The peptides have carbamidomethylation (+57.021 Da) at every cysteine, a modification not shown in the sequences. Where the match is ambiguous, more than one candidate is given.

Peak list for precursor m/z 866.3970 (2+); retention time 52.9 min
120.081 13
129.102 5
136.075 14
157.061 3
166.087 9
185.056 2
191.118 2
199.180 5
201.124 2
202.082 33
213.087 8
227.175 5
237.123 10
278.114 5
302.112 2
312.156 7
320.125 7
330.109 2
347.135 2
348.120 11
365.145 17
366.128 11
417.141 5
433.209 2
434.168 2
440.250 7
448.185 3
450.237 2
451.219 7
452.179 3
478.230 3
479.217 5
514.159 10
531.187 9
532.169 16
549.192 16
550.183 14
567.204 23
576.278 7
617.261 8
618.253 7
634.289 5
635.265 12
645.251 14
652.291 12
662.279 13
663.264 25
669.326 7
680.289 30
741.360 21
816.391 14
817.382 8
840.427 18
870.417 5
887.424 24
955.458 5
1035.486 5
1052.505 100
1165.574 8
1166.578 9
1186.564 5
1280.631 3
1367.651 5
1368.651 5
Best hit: SNYSDIPDVKNDFAF (99%)
Chemical formula: C78H110N18O27 | Calculated mass: 1730.7788 Da | Mass error: +0.4 ppm | Share of listed intensity explained: 68% | Protein match: Volume-regulated anion channel subunit LRRC8B (LRRC8B, Q6P9F7) | Organism: Homo sapiens | Observed mass: 1730.779 Da | Residues the ladder does not order: S1-N2, K10-F13
Peak assignments: 120.081 -> immonium F, 136.075 -> immonium Y, 166.087 -> y1, 185.056 -> b2-NH3, 202.082 -> b2, 213.087 -> internal PD, 237.123 -> y2, 278.114 -> internal NY, 312.156 -> internal PDV, 347.135 -> b3-H2O, 348.120 -> b3-NH3, 365.145 -> b3, 366.128 -> internal YSD, 434.168 -> b4-H2O, 440.250 -> internal PDVK, 448.185 -> internal NDFA, 452.179 -> b4, 478.230 -> y8++, 479.217 -> internal YSDI, 549.192 -> b5-H2O, 550.183 -> b5-NH3, 567.204 -> b5, 652.291 -> a6, 662.279 -> b6-H2O, 663.264 -> b6-NH3, 680.289 -> b6, 741.360 -> y6, 840.427 -> y7, 955.458 -> y8, 1035.486 -> y9-NH3, 1052.505 -> y9, 1367.651 -> y12, 1368.651 -> y12 isotope

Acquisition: The specimen is from Homo sapiens. MS2 fragmentation method: HCD.